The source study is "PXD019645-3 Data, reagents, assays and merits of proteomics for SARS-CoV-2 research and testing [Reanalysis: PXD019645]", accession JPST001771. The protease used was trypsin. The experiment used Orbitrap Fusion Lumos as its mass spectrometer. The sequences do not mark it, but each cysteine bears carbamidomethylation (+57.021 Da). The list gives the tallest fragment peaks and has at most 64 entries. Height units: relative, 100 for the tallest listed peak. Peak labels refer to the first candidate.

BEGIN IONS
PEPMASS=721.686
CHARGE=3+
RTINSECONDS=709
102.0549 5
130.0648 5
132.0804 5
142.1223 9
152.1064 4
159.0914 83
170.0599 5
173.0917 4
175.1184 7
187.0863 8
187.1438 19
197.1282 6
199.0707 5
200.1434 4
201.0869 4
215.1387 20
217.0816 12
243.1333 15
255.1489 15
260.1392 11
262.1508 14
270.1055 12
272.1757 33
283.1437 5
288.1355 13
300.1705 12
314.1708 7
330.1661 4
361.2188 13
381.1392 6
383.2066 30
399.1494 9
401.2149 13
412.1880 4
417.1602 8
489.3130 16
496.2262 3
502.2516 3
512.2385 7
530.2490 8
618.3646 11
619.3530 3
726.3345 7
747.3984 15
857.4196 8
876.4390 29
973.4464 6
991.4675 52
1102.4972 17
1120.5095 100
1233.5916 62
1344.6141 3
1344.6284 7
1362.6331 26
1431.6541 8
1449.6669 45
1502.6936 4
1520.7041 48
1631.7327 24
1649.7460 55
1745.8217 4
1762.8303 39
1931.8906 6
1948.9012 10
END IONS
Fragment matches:
mz,ion
102.0549,E immonium
159.0914,W immonium
173.0917,int EA-CO
175.1184,y1
187.1438,a2
197.1282,b2-H2O
199.0707,int SE-H2O
201.0869,int EA
215.1387,b2
217.0816,int SE
243.1333,int LE
260.1392,int TW-CO
262.1508,y2
272.1757,int WL-CO
288.1355,int TW
300.1705,int WL
314.1708,int LEA
330.1661,int SEI
361.2188,y3
383.2066,b3-H2O
401.2149,b3
417.1602,int EASE
489.3130,y4
747.3984,y6
876.4390,y7
991.4675,y8
1102.4972,y9-H2O
1120.5095,y9
1233.5916,y10
1344.6284,y11-H2O
1362.6331,y11
1431.6541,y12-H2O
1449.6669,y12
1502.6936,y13-H2O
1520.7041,y13
1631.7327,y14-H2O
1649.7460,y14
1762.8303,y15
1931.8906,y16-NH3
1948.9012,y16
Candidate sequences:
  LTWLEASEIEDEEEKVSR, probability 0.99
Molecular formula: C93H147N23O36 | Matched intensity: 85% | Backbone bonds with an ion: 15 of 17 | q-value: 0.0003 | Neutral mass: 2162.036 Da